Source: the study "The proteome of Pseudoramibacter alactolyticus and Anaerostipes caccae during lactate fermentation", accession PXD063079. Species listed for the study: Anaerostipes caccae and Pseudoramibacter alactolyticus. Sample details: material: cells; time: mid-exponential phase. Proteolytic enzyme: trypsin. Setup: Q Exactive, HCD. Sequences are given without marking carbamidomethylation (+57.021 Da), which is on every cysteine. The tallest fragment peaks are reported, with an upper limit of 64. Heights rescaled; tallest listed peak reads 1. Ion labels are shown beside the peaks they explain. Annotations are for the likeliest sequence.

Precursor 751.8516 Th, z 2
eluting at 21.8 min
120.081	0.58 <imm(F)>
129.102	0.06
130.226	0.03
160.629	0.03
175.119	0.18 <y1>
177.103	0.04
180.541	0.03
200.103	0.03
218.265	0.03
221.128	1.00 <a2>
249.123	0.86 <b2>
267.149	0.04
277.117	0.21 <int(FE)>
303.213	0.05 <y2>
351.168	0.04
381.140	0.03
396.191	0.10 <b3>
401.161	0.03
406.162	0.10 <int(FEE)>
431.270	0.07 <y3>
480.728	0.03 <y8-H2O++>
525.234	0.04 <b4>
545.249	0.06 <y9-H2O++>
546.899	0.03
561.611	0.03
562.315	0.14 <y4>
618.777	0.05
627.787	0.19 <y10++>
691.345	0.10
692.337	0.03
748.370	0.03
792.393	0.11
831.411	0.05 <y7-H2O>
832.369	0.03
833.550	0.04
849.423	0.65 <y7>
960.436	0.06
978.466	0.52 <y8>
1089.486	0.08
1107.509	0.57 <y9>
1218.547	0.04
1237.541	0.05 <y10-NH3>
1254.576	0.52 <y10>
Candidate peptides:
- TFFEEGTEMQKR: high, 99%
Mods: none | Theoretical neutral mass: 1501.6871 Da | Share of listed intensity explained: 85% | Backbone bonds with an ion: 8 of 11 | Order not shown by the fragments: T1-F2, G6-E8